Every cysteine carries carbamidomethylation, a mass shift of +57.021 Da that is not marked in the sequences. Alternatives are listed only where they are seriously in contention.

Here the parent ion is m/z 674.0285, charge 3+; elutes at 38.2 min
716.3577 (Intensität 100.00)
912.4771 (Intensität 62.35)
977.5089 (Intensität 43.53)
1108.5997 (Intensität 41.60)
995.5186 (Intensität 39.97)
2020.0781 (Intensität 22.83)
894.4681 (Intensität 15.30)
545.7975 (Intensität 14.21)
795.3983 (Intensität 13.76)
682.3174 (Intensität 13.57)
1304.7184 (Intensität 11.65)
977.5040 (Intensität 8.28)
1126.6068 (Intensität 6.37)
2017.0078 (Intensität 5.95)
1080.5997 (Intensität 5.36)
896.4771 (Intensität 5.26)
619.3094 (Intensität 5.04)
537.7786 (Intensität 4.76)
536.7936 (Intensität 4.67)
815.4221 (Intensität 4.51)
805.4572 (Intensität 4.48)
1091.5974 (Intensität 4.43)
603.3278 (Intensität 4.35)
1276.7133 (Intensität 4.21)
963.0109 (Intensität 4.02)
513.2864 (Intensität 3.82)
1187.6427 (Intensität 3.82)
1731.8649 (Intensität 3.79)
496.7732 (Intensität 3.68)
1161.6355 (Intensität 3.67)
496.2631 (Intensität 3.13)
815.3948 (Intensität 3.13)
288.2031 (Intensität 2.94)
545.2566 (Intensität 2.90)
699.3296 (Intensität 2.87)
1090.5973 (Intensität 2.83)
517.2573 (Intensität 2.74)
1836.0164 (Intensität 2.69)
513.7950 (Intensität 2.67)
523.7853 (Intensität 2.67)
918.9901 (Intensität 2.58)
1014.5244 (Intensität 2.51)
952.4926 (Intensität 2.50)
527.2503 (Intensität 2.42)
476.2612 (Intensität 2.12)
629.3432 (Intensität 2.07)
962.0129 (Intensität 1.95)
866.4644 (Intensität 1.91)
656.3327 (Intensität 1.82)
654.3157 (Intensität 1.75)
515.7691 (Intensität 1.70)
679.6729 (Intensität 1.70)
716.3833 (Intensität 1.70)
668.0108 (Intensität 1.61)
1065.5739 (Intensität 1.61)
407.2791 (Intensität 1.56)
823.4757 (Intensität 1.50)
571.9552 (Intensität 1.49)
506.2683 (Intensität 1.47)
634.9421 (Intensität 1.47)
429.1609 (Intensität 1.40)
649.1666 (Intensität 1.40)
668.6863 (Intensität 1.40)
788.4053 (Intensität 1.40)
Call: PSTSTAHLVTLPVPTDDLR
Assignment confidence: very strong
Monoisotopic mass: 2019.0637 Da; Explained intensity: 73%; Cleavages seen: 11 of 18; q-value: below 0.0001; From protein: Phospho-2-dehydro-3-deoxyheptonate aldolase (CCNA_01463, A0A0H3C6M7); Position in protein: 2-20; Organism: Caulobacter vibrioides
Fragment matches: y_2 +LR at 288.2031, y_5 +TDD at 619.3094, y_6 +P at 716.3577, y_7 +V at 815.4221, y_8 +P at 912.4771, y_9++ +L at 513.2864, y_10 +T at 1126.6068, y_18++ at 962.0129, b_6 at 545.2566, b_7 +H at 682.3174, b_8 +L at 795.3983, b_9 +V at 894.4681, b_10 +T at 995.5186, b_11 +L at 1108.5997, b_12++ +P at 603.3278, b_13 +V at 1304.7184, y_6-NH3 at 699.3296, b_6-H2O at 527.2503, b_10-H2O at 977.5040, b_11-H2O at 1090.5973, b_11-H2O++ at 545.7975, b_12-H2O at 1187.6427, a_11 at 1080.5997, precursor at 2020.0781, int PTDD at 429.1609

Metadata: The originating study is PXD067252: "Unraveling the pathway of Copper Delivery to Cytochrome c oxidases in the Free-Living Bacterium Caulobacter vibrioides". The biological source of the sample is Caulobacter vibrioides NA1000. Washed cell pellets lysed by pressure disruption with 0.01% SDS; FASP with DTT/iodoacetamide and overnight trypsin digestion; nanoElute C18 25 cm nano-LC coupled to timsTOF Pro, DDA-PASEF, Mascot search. Conditions of this sample: strain: NA1000; material: whole cells. Digest: trypsin. Measured on timsTOF Pro.